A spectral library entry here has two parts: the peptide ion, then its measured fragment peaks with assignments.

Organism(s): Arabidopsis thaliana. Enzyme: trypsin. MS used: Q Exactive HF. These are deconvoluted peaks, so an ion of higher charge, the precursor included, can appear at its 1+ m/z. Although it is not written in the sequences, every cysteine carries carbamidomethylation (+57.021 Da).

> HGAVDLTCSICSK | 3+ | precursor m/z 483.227
"110.072","21" <H immonium>;"120.081","12";"129.102","18" <y1-H2O>;"133.043","23" <C(cam) immonium>;"136.076","11";
"141.102","11";"147.112","9" <y1>;"169.097","14";"175.119","15";"186.124","100";
"188.103","8";"214.118","18";"234.145","9" <y2>;"246.156","9";"359.244","9";
"365.194","13" <b4>;"394.175","28" <y3>;"477.229","17" <precursor-H2O+++>;"480.220","61" <b5>;"507.257","16" <y4>;
"565.310","10" <a6>;"573.316","7";"593.303","38" <b6>;"594.293","43" <y5>;"618.278","7";
"637.318","9";"640.302","8";"676.337","22" <b7-H2O>;"688.344","46";"694.347","7";
"694.353","10" <b7>;"721.390","8";"752.342","54";"753.359","17";"754.321","60" <y6>;
"835.478","56";"855.372","7" <y7>;"861.396","31";"1332.587","11";"1449.709","13"
Est. probability: 0.99